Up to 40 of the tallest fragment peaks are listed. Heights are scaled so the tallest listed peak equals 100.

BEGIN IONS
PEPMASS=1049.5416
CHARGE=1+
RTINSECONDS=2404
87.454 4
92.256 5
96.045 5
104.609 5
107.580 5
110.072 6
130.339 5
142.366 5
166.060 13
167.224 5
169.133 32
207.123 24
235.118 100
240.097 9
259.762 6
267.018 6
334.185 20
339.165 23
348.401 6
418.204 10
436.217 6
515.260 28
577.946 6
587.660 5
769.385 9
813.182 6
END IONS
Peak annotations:
y3	418.204
y4	515.260
b2	240.097
b3	339.165
b4	436.217
int. VPH	334.185
imm H	110.072
Putative peptide: (-17.03)-QQVPVPHVY
Match probability: 0.99
Modified residues: cyclisation to pyroglutamate on the N-terminus | Formula: C50H72N12O13 | Calculated monoisotopic mass: 1048.5342 Da | Cleavages seen: 5 of 8 | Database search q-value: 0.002 | Precursor neutral mass: 1048.534 Da | Order taken from the database: Q1-Q2, H7-Y9

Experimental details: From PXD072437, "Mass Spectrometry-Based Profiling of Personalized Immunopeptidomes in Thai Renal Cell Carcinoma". Origin (species): Homo sapiens. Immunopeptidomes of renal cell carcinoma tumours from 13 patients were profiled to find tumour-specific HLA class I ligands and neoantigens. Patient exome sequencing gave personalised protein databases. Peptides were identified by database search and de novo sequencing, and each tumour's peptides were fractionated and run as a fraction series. The sample: material: kidney tumour tissue; clinical group: renal cell carcinoma; extract: HLA class I immunopeptides (W6/32 immunoprecipitation); fraction: 3. No protease was used to prepare these peptides. Recorded on Q Exactive HF.